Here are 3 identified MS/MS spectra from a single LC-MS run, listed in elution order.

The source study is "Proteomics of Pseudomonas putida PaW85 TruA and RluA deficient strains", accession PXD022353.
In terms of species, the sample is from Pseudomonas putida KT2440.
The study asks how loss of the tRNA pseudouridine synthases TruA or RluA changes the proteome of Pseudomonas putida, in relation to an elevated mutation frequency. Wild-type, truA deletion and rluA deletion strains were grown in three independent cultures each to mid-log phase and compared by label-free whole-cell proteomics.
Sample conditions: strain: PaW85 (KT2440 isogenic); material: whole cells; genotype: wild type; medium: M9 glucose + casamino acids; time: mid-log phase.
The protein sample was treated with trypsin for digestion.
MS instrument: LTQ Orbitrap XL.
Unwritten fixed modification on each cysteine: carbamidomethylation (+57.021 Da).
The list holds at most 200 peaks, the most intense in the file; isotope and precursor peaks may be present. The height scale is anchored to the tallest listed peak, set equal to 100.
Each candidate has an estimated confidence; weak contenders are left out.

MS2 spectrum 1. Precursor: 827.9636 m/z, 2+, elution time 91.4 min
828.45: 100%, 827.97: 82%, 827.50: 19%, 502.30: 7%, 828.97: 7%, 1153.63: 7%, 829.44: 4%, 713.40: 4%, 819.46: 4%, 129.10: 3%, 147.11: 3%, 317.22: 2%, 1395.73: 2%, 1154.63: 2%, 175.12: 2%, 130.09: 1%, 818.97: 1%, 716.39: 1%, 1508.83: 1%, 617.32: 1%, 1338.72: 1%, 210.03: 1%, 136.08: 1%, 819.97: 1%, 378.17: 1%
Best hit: LRSALNGQVVDGGAGLK
ID confidence: high
Theoretical neutral mass: 1653.9162 Da
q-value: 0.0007
Organism: Pseudomonas putida
Fragment ions: 147.11 -> y_1 | 317.22 -> y_3 | 502.30 -> y_6 | 617.32 -> y_7 | 716.39 -> y_8 | 1153.63 -> b_11 | 1338.72 -> b_14 | 1395.73 -> b_15 | 1508.83 -> b_16 | 129.10 -> y_1-H2O | 130.09 -> y_1-NH3 | 818.97 -> precursor-H2O 2+ | 819.46 -> precursor-NH3 2+ | 827.97 -> precursor 2+ | 1154.63 -> b_11 iso1

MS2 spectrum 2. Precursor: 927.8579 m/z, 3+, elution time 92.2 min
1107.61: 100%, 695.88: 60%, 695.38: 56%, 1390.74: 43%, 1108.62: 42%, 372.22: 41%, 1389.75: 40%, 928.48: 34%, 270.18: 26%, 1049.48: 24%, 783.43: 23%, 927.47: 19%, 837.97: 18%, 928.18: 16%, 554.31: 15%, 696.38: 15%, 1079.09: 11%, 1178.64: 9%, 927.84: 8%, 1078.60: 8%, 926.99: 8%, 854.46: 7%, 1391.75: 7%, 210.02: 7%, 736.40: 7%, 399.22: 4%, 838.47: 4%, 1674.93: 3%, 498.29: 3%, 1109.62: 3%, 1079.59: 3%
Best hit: VAVVEKPVEKPVEQAAPGVAPASGVPGAK
ID confidence: high
Theoretical neutral mass: 2780.5436 Da
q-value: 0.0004
Organism: Pseudomonas putida
Fragment ions: 372.22 -> y_4 | 783.43 -> y_9 | 854.46 -> y_10 | 1107.61 -> y_13 | 554.31 -> y_13 2+ | 1178.64 -> y_14 | 1078.60 -> y_23 2+ | 270.18 -> b_3 | 498.29 -> b_5 | 1674.93 -> b_16 | 837.97 -> b_16 2+ | 399.22 -> internal AVVE | 838.47 -> b_16 2+ iso1 | 1108.62 -> y_13 iso1 | 1109.62 -> y_13 iso2

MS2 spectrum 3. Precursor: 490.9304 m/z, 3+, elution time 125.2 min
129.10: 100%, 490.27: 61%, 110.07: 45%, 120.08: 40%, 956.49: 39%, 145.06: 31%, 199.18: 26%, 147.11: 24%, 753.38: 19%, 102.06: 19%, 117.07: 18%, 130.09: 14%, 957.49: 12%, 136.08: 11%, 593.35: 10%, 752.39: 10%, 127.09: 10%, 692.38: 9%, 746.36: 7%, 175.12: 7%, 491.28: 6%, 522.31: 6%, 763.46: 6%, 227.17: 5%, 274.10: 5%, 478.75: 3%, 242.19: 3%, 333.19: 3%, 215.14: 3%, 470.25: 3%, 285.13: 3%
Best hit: SGELKPIFEHWK
ID confidence: very high
Theoretical neutral mass: 1469.7667 Da
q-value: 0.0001
Organism: Pseudomonas putida
Fragment ions: 147.11 -> y_1 | 333.19 -> y_2 | 470.25 -> y_3 | 746.36 -> y_5 | 956.49 -> y_7 | 478.75 -> y_7 2+ | 692.38 -> y_11 2+ | 145.06 -> b_2 | 274.10 -> b_3 | 129.10 -> y_1-H2O | 130.09 -> y_1-NH3 | 117.07 -> a_2 | 242.19 -> internal LK | 102.06 -> immonium E | 110.07 -> immonium H | 120.08 -> immonium F | 957.49 -> y_7 iso1